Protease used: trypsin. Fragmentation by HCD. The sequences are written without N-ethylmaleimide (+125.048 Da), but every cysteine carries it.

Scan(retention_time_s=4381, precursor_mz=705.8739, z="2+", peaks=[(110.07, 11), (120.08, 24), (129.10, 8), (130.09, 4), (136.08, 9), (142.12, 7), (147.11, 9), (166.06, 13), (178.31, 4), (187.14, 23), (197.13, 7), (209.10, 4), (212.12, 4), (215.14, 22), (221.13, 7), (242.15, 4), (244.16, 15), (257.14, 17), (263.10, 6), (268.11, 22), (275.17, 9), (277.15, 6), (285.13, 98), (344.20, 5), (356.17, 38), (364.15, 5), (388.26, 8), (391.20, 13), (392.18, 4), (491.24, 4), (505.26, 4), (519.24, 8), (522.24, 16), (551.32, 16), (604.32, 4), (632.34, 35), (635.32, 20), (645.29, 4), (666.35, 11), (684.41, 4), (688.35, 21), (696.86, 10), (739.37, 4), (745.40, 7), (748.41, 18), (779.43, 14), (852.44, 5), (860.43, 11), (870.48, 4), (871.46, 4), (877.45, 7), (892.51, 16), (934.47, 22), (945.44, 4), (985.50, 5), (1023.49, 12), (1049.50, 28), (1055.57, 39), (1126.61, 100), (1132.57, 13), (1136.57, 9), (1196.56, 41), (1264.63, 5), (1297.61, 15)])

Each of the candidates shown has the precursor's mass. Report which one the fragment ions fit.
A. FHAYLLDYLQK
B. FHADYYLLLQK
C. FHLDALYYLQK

Pick A, FHAYLLDYLQK.

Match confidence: 0.99
Ions assigned: 110.07 is immonium H, 120.08 is immonium F, 129.10 is y1-H2O, 130.09 is y1-NH3, 136.08 is immonium Y, 147.11 is y1, 209.10 is int(HA), 242.15 is int(LQ), 257.14 is a2, 275.17 is y2, 277.15 is int(YL), 285.13 is b2, 356.17 is b3, 388.26 is y3, 392.18 is int(LDY), 491.24 is a4, 519.24 is b4, 551.32 is y4, 632.34 is y10++, 666.35 is y5, 696.86 is prec-H2O++, 745.40 is b6, 779.43 is y6, 860.43 is b7, 892.51 is y7, 1023.49 is b8, 1055.57 is y8, 1126.61 is y9, 1136.57 is b9, 1264.63 is b10
Further peaks fit a co-eluting peptide: ITFDGELLMM[+15.9949]PK, charge 2, m/z 705.85; its peaks: 215.14 is b2, 244.16 is y2, 391.20 is y3, 522.24 is y4, 635.32 is y5, 748.41 is y6, 877.45 is y7, 934.47 is y8, 1049.50 is y9, 1196.56 is y10, 1297.61 is y11